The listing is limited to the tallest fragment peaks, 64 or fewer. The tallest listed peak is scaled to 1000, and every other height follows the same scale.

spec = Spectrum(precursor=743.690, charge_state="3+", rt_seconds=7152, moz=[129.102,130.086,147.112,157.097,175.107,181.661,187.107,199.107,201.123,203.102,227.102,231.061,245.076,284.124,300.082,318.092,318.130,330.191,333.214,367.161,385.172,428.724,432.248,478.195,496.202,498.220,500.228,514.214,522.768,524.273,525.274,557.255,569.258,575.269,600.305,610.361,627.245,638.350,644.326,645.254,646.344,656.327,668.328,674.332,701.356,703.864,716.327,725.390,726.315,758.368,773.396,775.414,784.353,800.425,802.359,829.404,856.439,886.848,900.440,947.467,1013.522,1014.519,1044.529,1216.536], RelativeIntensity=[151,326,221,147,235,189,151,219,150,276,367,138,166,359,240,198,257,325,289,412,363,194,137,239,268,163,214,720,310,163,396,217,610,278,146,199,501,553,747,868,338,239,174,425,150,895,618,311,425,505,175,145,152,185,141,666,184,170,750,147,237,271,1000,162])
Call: DDSLTQAAVDEALAANPDVADK (confidence 90%)
Share of listed intensity explained: 29%
Backbone bonds with an ion: 10 of 21
Species: Mycobacterium tuberculosis
Precursor neutral mass: 2228.048 Da
Annotated peaks: 129.102 -> y_1-H2O, 130.086 -> y_1-NH3, 147.112 -> y_1, 231.061 -> b_2, 300.082 -> b_3-H2O, 318.092 -> b_3, 432.248 -> y_4, 498.220 -> int. PDVAD, 514.214 -> b_5-H2O, 644.326 -> y_6, 758.368 -> y_7, 784.353 -> b_8-H2O, 802.359 -> b_8, 829.404 -> y_8, 900.440 -> y_9, 1013.522 -> y_10, 1014.519 -> y_10 isotope, 1216.536 -> b_12

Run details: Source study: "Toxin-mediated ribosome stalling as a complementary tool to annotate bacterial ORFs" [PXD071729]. In terms of species, the sample is from Mycobacterium tuberculosis H37Rv. Proteins were subjected to digestion with trypsin. Instrument for these spectra: Orbitrap Eclipse.